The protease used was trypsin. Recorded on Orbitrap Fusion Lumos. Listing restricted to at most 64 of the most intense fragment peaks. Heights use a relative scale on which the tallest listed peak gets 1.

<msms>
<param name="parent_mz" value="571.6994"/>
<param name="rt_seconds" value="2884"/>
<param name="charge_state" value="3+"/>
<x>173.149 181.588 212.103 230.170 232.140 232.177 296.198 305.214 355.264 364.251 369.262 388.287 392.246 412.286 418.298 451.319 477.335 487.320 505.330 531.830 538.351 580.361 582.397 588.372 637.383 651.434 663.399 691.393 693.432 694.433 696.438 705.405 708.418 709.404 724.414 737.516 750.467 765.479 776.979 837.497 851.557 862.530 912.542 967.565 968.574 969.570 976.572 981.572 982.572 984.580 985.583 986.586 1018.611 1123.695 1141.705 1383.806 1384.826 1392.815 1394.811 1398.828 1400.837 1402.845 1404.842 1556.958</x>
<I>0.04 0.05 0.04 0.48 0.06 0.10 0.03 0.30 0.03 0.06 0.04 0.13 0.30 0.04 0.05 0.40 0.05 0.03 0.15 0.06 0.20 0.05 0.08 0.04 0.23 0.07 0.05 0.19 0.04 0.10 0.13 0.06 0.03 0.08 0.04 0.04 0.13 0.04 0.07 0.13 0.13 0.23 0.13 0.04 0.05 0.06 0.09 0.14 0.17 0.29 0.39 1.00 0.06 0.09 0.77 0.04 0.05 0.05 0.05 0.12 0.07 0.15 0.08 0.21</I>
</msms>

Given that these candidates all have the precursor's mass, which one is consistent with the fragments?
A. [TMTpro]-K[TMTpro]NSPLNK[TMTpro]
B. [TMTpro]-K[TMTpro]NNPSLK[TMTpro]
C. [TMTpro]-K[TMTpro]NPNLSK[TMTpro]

C, sequence [TMTpro]-K[TMTpro]NPNLSK[TMTpro]. Series b and y, matched ions: 6 for A, 8 for B and 11 for C.

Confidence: almost certain
Fragment annotation: {"305.214": "cleaved tag", "369.262": "b1(2+)", "451.319": "y1", "531.830": "b4(2+)", "538.351": "y2", "588.372": "b5(2+)", "651.434": "y3", "737.516": "b1", "765.479": "y4", "851.557": "b2", "862.530": "y5", "976.572": "y6"}